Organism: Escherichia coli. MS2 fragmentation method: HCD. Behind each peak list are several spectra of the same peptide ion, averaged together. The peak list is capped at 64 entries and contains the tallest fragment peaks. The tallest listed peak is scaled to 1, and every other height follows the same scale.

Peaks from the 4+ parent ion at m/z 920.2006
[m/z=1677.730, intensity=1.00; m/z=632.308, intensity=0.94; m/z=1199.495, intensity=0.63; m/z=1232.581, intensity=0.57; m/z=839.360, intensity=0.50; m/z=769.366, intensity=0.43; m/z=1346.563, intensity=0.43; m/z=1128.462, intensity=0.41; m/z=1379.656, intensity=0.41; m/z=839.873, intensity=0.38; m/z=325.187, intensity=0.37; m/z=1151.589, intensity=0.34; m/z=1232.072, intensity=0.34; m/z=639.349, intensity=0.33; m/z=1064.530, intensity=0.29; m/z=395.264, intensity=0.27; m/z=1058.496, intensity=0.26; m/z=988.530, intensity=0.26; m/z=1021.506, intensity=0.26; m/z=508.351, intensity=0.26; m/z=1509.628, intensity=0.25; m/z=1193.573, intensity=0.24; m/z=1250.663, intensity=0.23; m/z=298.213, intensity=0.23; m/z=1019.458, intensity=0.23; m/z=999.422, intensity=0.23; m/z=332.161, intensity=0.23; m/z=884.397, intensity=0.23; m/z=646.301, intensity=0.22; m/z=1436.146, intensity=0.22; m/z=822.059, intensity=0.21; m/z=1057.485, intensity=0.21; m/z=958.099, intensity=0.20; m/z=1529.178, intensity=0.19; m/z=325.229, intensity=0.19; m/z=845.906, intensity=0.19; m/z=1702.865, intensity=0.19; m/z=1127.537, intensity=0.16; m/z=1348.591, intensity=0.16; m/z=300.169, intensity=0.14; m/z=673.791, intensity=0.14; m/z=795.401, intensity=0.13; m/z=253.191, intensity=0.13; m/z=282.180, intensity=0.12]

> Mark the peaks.
632.308 y5, 769.366 y6, 884.397 y7, 999.422 y8, 1128.462 y9, 1199.495 y10, 1346.563 y11, 673.791 y11^2, 1509.628 y12, 1677.730 y14, 839.360 y14^2, 1058.496 y18^2, 1232.581 y21^2, 822.059 y21^3, 1436.146 y24^2, 1529.178 y25^2, 1057.485 y26^3, 1127.537 y28^3, 845.906 y28^4, 298.213 b3, 395.264 b4, 508.351 b5, 282.180 int(LPA), 300.169 int(LW), 332.161 int(PAY), 639.349 int(PLLWE), 839.873 y14^2 isotope

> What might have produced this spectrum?
ALLPLLWEMFPNHPN[Deamidated]LLPAYFAEDDHPQMEK (0.85); else ALLPLLWEMFPN[Deamidated]HPNLLPAYFAEDDHPQMEK (0.10)
The peaks do not settle the modification site.